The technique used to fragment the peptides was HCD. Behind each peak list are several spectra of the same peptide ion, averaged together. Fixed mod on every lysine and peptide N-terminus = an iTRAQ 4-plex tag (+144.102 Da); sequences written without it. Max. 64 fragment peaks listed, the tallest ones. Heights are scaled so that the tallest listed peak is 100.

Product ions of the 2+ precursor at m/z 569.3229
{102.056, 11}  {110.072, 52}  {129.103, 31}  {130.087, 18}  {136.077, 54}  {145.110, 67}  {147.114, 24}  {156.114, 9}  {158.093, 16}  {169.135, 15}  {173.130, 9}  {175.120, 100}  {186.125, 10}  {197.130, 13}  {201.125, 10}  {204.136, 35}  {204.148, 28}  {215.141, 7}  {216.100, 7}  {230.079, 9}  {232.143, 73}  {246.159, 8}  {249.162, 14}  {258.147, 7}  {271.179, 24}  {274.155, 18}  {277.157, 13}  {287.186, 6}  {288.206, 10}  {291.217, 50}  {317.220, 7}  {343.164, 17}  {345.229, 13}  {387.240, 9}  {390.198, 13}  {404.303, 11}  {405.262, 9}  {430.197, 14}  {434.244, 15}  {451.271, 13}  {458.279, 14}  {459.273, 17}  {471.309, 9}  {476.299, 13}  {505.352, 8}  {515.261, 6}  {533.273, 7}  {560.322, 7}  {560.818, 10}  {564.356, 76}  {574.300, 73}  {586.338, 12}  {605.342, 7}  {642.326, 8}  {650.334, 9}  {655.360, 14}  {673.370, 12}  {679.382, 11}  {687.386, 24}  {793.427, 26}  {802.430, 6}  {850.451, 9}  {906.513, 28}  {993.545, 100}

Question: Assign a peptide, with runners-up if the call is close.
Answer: SINDIYLR
Match confidence: 0.99
Alternative assignments: nothing close

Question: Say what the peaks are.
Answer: 175.120: y1, 564.356: y4, 574.300: b4, 232.143: b1, 145.110: whole tag, 136.077: Y immonium, 204.148: a1, 906.513: y7, 793.427: y6, 271.179: y2-NH3, 687.386: b5, 459.273: b3, 343.164: int IND, 158.093: y1-NH3, 434.244: y3-NH3, 249.162: int IY-CO, 277.157: int IY, 345.229: b2, 451.271: y3, 679.382: y5, 288.206: y2, 560.818: p-NH3^2, 850.451: b6, 230.079: int ND, 560.322: p-H2O^2

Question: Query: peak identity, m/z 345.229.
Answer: mz=345.229; ion=b2; description=the first 2 residues (SI), charge 1+

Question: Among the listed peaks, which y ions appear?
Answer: y1, y2, y3, y4, y5, y6 and y7.